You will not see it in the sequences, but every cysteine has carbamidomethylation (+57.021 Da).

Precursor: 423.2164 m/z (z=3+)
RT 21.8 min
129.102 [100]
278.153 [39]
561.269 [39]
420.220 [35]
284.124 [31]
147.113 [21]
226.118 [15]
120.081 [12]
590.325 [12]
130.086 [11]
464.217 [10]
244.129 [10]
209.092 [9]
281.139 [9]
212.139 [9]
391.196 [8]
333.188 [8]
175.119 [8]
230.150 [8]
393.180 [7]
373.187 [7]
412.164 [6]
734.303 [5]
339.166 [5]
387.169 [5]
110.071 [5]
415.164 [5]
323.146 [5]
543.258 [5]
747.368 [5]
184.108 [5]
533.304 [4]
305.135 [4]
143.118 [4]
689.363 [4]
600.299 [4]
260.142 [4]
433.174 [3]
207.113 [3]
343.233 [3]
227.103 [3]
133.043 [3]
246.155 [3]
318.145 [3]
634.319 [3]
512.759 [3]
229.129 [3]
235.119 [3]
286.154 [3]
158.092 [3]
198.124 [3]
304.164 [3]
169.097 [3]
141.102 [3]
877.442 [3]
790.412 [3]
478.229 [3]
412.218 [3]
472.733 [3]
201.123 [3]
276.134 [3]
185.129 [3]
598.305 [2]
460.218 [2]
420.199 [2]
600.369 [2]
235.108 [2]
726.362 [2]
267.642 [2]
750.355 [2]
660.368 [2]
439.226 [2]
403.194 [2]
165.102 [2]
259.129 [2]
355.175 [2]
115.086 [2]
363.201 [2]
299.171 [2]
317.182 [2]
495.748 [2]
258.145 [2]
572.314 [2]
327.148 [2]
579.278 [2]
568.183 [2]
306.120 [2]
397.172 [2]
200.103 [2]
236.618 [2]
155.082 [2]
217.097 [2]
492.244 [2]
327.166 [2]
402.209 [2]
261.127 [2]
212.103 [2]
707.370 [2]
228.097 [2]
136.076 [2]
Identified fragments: imm. F 120.081, y1-H2O 129.102, y1-NH3 130.086, y1 147.113, b2-H2O 226.118, b2-NH3 227.103, b2 244.129, y2-H2O 260.142, y2-NH3 261.127, y2 278.153, y5(2+) 281.139, int PAD 284.124, int STK-H2O 299.171, int STK 317.182, a3 363.201, b3-H2O 373.187, b3 391.196, y3 393.180, int KPAD 412.218, int PADM 415.164, y8(2+) 439.226, b4-H2O 460.218, y4 464.217, b4 478.229, b9(2+) 495.748, y9(2+) 512.759, y5-H2O 543.258, y5 561.269, b5 579.278, prec(2+) 634.319, y6 689.363, b6 707.370, y7 790.412, y8 877.442
Ranking:
1) DKFSTKPADMK - 99%
Modified residues: none | Theoretical neutral mass: 1266.6278 Da | Mass error: -0.4 ppm | Intensity explained: 59% | Bonds covered: 9 of 10 | From protein: Intraflagellar transport protein 172 homolog (IFT172, Q9UG01) | Protein positions: 51-61 | Neutral mass: 1266.627 Da

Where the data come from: Species: Homo sapiens. Experimental condition: clinical group: histologically normal; time: adult; material: testis; extract: basic reversed-phase peptide fractionation; method: basic reversed-phase fractionation, LTQ Orbitrap Elite; fraction: 18. The proteins underwent trypsin digestion. Frag. method: HCD.